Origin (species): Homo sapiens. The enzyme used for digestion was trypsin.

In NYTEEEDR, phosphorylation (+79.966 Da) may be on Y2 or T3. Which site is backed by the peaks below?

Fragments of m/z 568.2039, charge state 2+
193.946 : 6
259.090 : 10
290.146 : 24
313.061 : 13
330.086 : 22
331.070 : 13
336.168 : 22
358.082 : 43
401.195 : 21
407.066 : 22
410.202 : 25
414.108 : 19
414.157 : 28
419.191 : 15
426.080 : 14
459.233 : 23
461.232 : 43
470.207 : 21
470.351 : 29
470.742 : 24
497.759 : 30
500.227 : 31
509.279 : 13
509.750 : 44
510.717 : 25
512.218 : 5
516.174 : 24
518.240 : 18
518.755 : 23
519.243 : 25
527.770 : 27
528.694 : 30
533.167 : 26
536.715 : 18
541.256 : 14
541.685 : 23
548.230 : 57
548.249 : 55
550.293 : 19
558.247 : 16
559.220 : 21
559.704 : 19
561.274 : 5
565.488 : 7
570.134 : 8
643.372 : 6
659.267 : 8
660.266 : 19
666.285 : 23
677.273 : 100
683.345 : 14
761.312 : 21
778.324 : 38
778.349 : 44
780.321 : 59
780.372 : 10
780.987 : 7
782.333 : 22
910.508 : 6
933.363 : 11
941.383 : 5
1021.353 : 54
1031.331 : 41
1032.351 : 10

Y2 carries the modification: NY(+79.97)TEEEDR. A fit to b2+ at 358.082 and y6+ at 778.324 is obtained with Y2 and not with T3.

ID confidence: 99%
Labelled peaks: 290.146 y2+; 419.191 y3+; 548.230 y4+; 677.273 y5+; 778.324 y6+; 1021.353 y7+; 358.082 b2+; 659.267 y5-H2O+; 330.086 a2+